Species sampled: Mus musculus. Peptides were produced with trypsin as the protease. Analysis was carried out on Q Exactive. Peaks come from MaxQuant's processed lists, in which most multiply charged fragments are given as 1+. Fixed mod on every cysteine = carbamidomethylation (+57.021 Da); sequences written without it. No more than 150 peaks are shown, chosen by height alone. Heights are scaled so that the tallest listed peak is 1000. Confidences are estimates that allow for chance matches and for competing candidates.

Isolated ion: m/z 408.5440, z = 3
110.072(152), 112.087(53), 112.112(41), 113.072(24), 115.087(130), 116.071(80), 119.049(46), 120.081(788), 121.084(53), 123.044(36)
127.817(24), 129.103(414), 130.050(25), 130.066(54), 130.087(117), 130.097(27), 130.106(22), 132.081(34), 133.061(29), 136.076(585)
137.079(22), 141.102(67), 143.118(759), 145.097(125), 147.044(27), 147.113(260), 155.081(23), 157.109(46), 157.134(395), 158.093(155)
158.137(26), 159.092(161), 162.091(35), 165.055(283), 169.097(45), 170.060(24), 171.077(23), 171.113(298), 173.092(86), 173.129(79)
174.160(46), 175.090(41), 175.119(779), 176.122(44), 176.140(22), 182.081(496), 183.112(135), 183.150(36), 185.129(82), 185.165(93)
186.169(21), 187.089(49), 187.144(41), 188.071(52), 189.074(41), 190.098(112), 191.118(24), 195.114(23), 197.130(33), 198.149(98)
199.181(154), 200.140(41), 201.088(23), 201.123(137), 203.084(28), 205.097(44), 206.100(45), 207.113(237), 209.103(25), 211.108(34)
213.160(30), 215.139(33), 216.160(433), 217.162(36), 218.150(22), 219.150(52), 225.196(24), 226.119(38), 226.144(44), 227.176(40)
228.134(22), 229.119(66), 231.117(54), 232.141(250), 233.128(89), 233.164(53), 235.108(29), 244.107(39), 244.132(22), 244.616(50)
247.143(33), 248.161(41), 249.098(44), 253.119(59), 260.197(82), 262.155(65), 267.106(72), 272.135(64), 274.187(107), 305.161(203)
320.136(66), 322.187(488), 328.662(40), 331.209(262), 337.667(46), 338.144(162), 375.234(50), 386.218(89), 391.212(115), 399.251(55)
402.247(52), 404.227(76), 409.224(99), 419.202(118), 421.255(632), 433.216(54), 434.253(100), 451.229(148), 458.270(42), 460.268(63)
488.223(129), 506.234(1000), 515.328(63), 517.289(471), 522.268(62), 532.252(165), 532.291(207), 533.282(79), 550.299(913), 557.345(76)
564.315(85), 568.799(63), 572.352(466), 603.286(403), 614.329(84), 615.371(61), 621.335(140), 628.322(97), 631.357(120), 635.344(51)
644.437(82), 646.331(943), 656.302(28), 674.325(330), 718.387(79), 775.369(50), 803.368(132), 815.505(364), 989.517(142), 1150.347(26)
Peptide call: SFRDPAEVFR
Posterior probability: 0.99
Other contenders: none found
Theoretical neutral mass: 1222.6095 Da
Explained intensity: 41%
Neutral mass: 1222.610 Da
Peptide ends: one end was not made by the enzyme
Order not shown by the fragments: none
Matched peaks: 175.119 is y1 +R; 322.187 is y2 +F; 421.255 is y3 +V; 550.299 is y4 +E; 621.335 is y5 +A; 718.387 is y6 +P; 989.517 is y8 +RD; 568.799 is y9++ +F; 235.108 is b2 +SF; 391.212 is b3 +R; 506.234 is b4 +D; 603.286 is b5 +P; 674.325 is b6 +A; 337.667 is b6++; 803.368 is b7 +E; 157.109 is y1-H2O; 158.093 is y1-NH3; 305.161 is y2-NH3; 404.227 is y3-NH3; 532.291 is y4-H2O; 488.223 is b4-H2O; 244.616 is b4-H2O++; 328.662 is b6-H2O++; 207.113 is a2; 646.331 is a6; 775.369 is a7; 419.202 is internal FRD; 112.087 is imm R-NH3; 120.081 is imm F; 121.084 is imm F M+1; 176.122 is y1 M+1